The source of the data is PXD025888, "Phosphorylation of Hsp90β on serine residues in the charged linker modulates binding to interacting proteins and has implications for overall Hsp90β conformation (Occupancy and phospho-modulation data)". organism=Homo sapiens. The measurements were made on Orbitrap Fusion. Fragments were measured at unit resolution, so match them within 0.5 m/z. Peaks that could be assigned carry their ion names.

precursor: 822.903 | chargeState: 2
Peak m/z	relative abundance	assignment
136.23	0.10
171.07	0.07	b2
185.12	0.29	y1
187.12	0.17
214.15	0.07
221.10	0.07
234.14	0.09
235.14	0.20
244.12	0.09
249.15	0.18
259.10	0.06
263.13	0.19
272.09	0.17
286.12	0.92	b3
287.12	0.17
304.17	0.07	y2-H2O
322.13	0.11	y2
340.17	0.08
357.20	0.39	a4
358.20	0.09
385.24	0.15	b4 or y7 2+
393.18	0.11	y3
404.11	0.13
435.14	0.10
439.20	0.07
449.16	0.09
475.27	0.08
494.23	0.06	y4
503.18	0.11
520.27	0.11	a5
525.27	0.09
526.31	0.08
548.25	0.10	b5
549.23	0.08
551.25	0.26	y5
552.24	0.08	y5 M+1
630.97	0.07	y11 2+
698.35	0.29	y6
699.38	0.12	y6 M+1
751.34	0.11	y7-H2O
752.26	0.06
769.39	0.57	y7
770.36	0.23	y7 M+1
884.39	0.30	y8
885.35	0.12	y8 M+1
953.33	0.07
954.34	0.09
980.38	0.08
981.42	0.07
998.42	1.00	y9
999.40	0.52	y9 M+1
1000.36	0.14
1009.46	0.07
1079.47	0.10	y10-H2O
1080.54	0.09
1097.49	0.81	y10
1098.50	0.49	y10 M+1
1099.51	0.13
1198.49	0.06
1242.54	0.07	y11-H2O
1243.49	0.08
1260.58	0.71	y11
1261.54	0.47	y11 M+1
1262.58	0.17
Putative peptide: LGDVYVNDAFGTAHR(+10.01) - 99%
Chemical formula: C66[13C]6H107N17[15N]4O23 | Theoretical neutral mass: 1643.7931 Da | Intensity explained: 70% | Bonds covered: 13 of 14 | Observed mass: 1643.791 Da